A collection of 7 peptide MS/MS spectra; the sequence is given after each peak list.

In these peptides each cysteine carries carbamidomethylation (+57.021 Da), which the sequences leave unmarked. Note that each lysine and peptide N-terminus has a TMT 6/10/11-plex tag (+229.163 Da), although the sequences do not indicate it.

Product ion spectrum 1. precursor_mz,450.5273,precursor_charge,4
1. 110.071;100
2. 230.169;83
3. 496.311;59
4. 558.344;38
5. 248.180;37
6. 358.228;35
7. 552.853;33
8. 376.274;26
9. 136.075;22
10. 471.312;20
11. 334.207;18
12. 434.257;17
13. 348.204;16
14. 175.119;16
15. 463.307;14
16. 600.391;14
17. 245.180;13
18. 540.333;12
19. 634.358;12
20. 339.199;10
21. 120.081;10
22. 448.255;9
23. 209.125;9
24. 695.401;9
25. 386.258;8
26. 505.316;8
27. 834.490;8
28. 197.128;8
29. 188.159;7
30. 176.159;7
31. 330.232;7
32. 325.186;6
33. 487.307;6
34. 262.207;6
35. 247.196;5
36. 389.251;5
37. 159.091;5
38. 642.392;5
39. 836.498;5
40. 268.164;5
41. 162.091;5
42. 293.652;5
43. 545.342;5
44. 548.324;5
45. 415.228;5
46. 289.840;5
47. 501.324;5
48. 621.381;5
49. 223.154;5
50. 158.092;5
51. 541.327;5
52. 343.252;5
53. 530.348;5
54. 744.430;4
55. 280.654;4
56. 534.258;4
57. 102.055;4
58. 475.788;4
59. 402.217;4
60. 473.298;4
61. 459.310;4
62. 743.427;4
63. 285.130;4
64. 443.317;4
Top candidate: QLSHIKEEK, 99%
Annotation: 110.07 imm(H); 230.17 cleaved tag; 496.31 y4++; 558.34 b3; 358.23 b1; 552.85 y5++; 376.27 y1; 471.31 b2; 348.20 b4++; 600.39 int. IKE; 540.33 b3-H2O; 634.36 y3; 339.20 b4-H2O++; 695.40 b4; 505.32 y2; 330.23 a1; 487.31 y2-H2O; 389.25 b6+++; 621.38 y6++; 530.35 a3; 102.06 imm(E); 443.32 a2

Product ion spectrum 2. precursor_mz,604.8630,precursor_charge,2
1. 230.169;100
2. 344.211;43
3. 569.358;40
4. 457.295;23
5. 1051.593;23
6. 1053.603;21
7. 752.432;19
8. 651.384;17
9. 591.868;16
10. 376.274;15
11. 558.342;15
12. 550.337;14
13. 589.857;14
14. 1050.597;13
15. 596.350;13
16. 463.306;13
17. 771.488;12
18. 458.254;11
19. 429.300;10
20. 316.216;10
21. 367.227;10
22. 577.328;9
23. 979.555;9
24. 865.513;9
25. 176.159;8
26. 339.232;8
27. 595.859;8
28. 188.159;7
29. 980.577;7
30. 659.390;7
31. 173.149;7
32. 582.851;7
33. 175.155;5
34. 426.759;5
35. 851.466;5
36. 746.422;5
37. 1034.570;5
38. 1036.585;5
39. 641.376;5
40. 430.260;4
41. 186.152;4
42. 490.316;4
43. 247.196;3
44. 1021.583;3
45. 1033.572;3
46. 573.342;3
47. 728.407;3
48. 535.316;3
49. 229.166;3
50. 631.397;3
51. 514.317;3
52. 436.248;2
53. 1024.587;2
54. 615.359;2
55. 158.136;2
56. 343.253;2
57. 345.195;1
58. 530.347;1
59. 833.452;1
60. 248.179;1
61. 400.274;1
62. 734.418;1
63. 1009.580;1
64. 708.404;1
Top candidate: NLTTSSK, 99%
Annotation: 230.17 cleaved tag; 344.21 b1; 457.30 b2; 752.43 y5; 651.38 y4; 376.27 y1; 558.34 b3; 550.34 y3; 596.35 parent-NH3++; 463.31 y2; 429.30 a2; 316.22 a1; 865.51 y6; 595.86 parent-H2O++; 659.39 b4; 746.42 b5; 641.38 b4-H2O; 728.41 b5-H2O; 631.40 a4; 530.35 a3; 833.45 b6; 734.42 y5-H2O

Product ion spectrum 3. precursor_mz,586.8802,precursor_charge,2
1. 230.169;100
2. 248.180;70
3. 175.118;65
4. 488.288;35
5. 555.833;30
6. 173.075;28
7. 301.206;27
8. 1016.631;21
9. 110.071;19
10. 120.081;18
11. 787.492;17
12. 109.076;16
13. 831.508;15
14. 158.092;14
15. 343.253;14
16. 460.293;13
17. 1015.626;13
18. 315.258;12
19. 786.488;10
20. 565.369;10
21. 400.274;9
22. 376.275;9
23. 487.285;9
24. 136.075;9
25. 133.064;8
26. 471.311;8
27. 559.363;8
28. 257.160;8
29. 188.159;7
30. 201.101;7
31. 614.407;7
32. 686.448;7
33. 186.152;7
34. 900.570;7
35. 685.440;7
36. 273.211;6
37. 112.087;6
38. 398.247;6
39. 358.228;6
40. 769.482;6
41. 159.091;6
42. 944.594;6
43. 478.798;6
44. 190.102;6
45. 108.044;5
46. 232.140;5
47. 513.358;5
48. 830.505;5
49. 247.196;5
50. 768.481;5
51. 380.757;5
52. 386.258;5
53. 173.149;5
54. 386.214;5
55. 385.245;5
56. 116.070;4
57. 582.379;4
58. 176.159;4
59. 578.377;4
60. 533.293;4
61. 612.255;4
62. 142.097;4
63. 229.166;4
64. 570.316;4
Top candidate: LGLTATLVR, 99%
Annotation: 230.17 cleaved tag; 175.12 y1; 158.09 y1-NH3; 343.25 b1; 315.26 a1; 786.49 b6; 400.27 b2; 257.16 y2-NH3; 614.41 b4; 685.44 b5; 112.09 imm(R-NH3); 513.36 b3; 830.51 y8; 768.48 b6-H2O; 385.25 int. ATLV

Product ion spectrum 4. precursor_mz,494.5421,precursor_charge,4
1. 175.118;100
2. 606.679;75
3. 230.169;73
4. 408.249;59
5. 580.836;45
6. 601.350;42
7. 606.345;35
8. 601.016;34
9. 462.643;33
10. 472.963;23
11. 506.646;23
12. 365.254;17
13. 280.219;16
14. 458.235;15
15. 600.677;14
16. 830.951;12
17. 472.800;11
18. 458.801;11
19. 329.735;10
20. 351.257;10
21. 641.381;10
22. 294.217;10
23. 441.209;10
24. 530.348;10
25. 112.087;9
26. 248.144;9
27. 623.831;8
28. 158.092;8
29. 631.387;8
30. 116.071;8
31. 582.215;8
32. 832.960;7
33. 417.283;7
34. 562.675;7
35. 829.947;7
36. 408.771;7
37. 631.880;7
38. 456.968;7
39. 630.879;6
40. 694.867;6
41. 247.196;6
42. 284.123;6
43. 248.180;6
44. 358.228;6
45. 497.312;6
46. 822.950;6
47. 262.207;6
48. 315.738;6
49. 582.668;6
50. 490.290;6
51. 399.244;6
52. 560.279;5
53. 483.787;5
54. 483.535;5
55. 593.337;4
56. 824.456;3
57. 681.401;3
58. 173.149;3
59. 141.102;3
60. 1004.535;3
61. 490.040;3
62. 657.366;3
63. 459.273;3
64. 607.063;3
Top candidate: KAASQTDKPADR, 99%
Annotation: 175.12 y1; 230.17 cleaved tag; 408.25 y5++; 580.84 b7++; 601.35 b11+++ iso1; 601.02 b11+++; 506.65 b8+++; 365.25 b3++; 458.24 y4; 472.80 b5++; 329.74 b2++; 641.38 int. DKPA; 294.22 b1++; 441.21 y4-NH3; 112.09 imm(R-NH3); 623.83 y9++; 158.09 y1-NH3; 562.68 b10+++; 408.77 b4++; 694.87 y11++; 284.12 int. PAD; 490.29 parent-NH3++++; 399.24 y5-H2O++; 490.04 parent-H2O++++

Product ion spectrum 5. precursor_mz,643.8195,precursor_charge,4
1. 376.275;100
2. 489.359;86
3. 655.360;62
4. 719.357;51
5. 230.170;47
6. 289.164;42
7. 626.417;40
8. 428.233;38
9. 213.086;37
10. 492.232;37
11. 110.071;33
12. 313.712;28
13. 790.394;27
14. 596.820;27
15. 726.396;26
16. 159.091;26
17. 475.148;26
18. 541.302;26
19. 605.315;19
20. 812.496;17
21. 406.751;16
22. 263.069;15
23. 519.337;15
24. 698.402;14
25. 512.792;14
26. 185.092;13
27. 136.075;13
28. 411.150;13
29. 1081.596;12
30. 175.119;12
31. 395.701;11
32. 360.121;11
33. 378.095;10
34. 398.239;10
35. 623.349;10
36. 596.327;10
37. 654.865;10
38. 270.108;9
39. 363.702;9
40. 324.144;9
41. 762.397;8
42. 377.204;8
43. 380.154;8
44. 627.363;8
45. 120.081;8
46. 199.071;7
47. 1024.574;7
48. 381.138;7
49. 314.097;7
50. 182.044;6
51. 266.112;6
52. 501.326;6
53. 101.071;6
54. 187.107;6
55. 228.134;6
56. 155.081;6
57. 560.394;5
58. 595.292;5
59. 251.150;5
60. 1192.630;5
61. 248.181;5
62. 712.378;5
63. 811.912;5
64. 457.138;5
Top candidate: M[Oxidation]DINAPDM[Oxidation]DVQGPDWHLK, 99%
Annotation: 376.28 y1; 489.36 y2; 655.36 b4-CH4SO; 719.36 b4; 230.17 cleaved tag; 626.42 y3; 428.23 b2-CH4SO; 213.09 int. PD; 492.23 b2; 110.07 imm(H); 313.71 y3++; 790.39 b5; 596.82 y8-NH3++; 726.40 b5-CH4SO; 159.09 imm(W); 475.15 int. PDM[Oxidation]D; 541.30 y7++; 605.32 b3; 812.50 y4; 406.75 y4++; 263.07 int. DM[Oxidation]; 512.79 y6++; 185.09 int. PD-CO; 1081.60 y7; 360.12 int. PDM[Oxidation]; 378.10 int. DM[Oxidation]D; 398.24 y4-NH3++; 596.33 y8-H2O++; 654.87 y9++; 270.11 int. GPD; 324.14 int. WH; 762.40 a5; 377.20 b1; 1024.57 y6; 101.07 imm(Q); 228.13 int. IN; 155.08 int. GP; 251.15 int. HL; 1192.63 y8-NH3; 712.38 y10++

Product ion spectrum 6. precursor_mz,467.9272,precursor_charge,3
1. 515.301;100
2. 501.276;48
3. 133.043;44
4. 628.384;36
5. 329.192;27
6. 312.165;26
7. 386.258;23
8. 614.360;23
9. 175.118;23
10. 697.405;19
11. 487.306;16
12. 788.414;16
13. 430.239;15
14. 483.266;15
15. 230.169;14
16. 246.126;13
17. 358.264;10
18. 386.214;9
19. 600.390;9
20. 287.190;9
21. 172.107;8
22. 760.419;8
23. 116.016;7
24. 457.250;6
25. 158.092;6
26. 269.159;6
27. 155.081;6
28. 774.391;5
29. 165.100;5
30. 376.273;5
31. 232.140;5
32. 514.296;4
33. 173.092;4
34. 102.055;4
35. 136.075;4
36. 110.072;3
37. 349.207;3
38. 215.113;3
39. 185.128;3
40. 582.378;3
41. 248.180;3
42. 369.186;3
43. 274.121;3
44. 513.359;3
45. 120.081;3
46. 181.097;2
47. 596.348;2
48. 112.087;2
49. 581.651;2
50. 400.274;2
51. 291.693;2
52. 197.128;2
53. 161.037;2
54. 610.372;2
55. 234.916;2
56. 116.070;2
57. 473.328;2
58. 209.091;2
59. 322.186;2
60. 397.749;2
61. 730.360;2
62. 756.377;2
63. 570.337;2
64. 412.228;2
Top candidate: GVEICIATPGR, 99%
Annotation: 515.30 b3; 501.28 y5; 133.04 imm(C(cam)); 628.38 b4; 329.19 y3; 312.17 y3-NH3; 386.26 b2; 614.36 y6; 175.12 y1; 487.31 a3; 788.41 b5; 430.24 y4; 483.27 y5-H2O; 230.17 cleaved tag; 246.13 int. IC-CO; 358.26 a2; 600.39 a4; 287.19 b1; 760.42 a5; 158.09 y1-NH3; 155.08 int. PG; 774.39 y7; 165.10 y3++; 232.14 y2; 173.09 int. AT; 102.06 imm(E); 215.11 y2-NH3; 185.13 int. IA; 274.12 int. IC; 596.35 y6-H2O; 112.09 imm(R-NH3); 610.37 b4-H2O; 756.38 y7-H2O; 412.23 y4-H2O

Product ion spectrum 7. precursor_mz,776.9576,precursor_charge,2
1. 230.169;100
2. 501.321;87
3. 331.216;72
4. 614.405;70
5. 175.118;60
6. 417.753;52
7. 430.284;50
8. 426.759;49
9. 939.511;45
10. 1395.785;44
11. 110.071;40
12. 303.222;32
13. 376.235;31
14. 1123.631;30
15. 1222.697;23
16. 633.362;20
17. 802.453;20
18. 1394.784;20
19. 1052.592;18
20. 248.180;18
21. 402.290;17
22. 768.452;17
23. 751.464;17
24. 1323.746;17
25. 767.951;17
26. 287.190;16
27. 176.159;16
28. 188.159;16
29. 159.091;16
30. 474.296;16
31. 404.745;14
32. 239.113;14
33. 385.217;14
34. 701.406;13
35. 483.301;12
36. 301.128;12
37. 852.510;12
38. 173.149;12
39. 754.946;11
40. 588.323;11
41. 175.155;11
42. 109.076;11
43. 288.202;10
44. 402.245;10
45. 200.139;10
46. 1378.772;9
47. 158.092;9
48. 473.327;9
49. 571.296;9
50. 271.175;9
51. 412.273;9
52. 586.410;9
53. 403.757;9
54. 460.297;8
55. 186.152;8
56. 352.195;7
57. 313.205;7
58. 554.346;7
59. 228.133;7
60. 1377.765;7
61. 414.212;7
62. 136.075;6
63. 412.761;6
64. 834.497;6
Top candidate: TVAIHTLWNIR, 99%
Annotation: 230.17 cleaved tag; 501.32 b3; 331.22 b1; 614.41 b4; 175.12 y1; 417.75 b6-H2O++; 430.28 b2; 426.76 b6++; 939.51 y7; 110.07 imm(H); 303.22 a1; 376.24 b5++; 1123.63 y9; 1222.70 y10; 633.36 b9++; 802.45 y6; 1052.59 y8; 402.29 a2; 768.45 parent-NH3++; 751.46 b5; 767.95 parent-H2O++; 159.09 imm(W); 474.30 b7-H2O++; 239.11 int. HT; 385.22 y3-NH3; 701.41 y5; 483.30 b7++; 301.13 int. WN; 852.51 b6; 588.32 y4; 288.20 y2; 402.25 y3; 200.14 int. NI-CO; 158.09 y1-NH3; 473.33 a3; 571.30 y4-NH3; 271.18 y2-NH3; 412.27 b2-H2O; 586.41 a4; 352.20 int. IHT; 228.13 int. NI; 414.21 int. LWN; 834.50 b6-H2O

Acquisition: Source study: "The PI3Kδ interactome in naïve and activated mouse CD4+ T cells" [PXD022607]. The biological material was derived from Mus musculus. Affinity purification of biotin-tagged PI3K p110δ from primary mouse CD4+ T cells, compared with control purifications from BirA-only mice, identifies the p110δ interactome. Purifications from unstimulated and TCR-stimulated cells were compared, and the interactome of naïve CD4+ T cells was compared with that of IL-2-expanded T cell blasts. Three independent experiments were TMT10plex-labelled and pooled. The digest was prepared with trypsin. Recorded with HCD fragmentation (instrument: Q Exactive Plus).